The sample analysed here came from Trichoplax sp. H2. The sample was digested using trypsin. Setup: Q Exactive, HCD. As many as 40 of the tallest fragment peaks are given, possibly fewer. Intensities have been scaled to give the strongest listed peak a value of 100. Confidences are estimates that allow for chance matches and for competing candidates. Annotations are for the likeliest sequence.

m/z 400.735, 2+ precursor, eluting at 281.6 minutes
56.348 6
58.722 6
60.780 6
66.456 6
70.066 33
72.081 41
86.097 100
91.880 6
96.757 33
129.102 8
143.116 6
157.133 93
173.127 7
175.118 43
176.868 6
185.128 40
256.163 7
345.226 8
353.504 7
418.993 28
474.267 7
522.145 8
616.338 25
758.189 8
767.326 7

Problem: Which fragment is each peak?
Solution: 86.097 imm. L/I, 157.133 a(2)+, 175.118 y(1)+, 185.128 b(2)+, 256.163 b(3)+, 345.226 y(3)+, 474.267 y(4)+, 616.338 y(6)+

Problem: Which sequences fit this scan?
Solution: ALAAEGLR, probability 0.98

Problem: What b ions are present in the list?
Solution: b2 and b3.